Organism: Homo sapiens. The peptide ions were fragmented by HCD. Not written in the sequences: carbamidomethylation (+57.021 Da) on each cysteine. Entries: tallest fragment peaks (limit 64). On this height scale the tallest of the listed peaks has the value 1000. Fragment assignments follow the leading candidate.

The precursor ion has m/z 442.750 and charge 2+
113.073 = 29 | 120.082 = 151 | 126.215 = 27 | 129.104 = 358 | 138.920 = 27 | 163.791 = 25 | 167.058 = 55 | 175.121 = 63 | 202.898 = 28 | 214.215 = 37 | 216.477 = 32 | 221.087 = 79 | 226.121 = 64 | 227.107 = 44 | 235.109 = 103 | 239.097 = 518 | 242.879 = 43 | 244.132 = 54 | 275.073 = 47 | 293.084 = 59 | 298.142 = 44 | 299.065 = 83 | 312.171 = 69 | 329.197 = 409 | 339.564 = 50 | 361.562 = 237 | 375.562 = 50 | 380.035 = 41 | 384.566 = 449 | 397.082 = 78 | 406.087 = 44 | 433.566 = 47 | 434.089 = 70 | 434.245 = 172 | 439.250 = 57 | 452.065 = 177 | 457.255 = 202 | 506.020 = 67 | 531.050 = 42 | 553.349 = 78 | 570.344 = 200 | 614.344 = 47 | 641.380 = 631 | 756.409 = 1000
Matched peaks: 175.12 -> y(1) +R; 329.20 -> y(3) +PG; 457.26 -> y(4) +Q; 570.34 -> y(5) +L; 641.38 -> y(6) +A; 756.41 -> y(7) +D; 244.13 -> b(2) +KD; 312.17 -> y(3)-NH3; 226.12 -> b(2)-H2O; 227.11 -> b(2)-NH3; 298.14 -> b(3)-NH3; 434.25 -> parent-NH3^2
Best match: KDALQPGR
Match probability: 0.90
Modifications: none
Theoretical neutral mass: 883.4876 Da
Bonds covered: 6 of 7
Source protein: Fructose-1,6-bisphosphatase 1 (FBP1, P09467)
Observed mass: 883.485 Da
Order not shown by the fragments: P6-G7